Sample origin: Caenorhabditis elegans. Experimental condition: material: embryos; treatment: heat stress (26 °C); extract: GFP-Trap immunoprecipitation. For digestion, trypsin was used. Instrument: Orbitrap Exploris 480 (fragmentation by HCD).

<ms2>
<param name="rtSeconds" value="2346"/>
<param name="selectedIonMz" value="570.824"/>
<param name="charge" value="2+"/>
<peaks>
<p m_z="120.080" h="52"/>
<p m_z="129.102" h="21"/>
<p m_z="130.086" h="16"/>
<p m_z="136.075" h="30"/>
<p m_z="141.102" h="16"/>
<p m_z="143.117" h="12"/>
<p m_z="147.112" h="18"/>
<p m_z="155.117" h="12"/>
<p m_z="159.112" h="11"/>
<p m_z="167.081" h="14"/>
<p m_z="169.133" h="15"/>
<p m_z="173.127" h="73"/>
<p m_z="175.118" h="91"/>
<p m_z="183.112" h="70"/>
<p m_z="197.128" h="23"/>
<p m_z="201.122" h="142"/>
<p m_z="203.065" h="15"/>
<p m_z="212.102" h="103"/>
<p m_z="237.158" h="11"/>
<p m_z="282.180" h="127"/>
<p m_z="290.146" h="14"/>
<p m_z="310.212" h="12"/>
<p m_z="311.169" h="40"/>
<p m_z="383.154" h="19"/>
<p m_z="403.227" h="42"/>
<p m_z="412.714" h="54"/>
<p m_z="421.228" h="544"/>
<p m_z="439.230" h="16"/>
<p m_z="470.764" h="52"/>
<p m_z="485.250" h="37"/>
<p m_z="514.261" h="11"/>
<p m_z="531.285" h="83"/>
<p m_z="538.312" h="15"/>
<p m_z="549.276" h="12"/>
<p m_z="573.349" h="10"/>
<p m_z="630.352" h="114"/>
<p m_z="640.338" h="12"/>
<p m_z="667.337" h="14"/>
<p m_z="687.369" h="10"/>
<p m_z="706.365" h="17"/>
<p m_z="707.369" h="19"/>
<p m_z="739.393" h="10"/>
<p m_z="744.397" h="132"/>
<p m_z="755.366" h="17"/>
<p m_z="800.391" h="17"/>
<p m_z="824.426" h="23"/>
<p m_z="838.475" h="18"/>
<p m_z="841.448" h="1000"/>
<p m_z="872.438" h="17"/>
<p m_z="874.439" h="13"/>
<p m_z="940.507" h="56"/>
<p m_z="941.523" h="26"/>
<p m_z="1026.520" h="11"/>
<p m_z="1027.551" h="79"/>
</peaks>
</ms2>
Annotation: 169.133 -> internal-VP-CO, 173.127 -> a2, 175.118 -> y1, 183.112 -> b2-H2O, 197.128 -> internal-VP, 201.122 -> b2, 212.102 -> internal-PN, 282.180 -> b3-H2O, 290.146 -> y2, 311.169 -> internal-VPN, 403.227 -> y3, 412.714 -> y7-NH3++, 421.228 -> y7++, 439.230 -> internal-PNVQ, 470.764 -> y8++, 514.261 -> y4-NH3, 531.285 -> y4, 630.352 -> y5, 667.337 -> internal-PNVQLD, 744.397 -> y6, 824.426 -> y7-NH3, 841.448 -> y7, 940.507 -> y8, 1027.551 -> y9
Interpretation: LSVPNVQLDR
Assignment confidence: 0.99
Next best: nothing close
Calculated monoisotopic mass: 1139.6299 Da
Intensity explained: 85%
Backbone bonds with an ion: 9 of 9
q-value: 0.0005
Organism: Caenorhabditis elegans
Measured neutral mass: 1139.633 Da
Order not fixed by the main ion series: none